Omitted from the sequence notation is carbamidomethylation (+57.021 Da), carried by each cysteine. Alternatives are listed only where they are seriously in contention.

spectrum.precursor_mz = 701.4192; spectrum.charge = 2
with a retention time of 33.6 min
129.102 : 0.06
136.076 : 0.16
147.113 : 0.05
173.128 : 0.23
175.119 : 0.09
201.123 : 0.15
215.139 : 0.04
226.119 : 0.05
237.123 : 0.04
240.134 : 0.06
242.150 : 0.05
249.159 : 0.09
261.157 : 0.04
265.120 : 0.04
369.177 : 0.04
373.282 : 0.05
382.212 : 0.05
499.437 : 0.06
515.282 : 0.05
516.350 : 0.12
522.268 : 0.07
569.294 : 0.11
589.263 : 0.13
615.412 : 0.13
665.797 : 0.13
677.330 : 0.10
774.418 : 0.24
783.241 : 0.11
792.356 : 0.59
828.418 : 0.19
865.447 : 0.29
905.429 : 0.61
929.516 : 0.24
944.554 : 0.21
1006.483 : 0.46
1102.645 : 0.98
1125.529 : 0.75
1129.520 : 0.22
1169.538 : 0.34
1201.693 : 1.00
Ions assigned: 147.11 y1 +K, 516.35 y4 +IQK, 615.41 y5 +V, 1102.65 y10, 201.12 b2 +SI, 129.10 y1-H2O, 173.13 a2
First choice: SIVGTSLEVIQKK (prob. 0.90)
Precursor error: -0.0 ppm
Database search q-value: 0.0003
Protein's organism: Chlamydomonas reinhardtii

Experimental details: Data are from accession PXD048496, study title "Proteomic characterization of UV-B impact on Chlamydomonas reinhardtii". Sample species: Chlamydomonas reinhardtii. Experimental condition: material: cells, membrane-enriched pellet; treatment: UV-B; time: 16 h; medium: High Salt Medium. Enzyme used for proteolysis: trypsin. The peptides were measured on Q Exactive HF.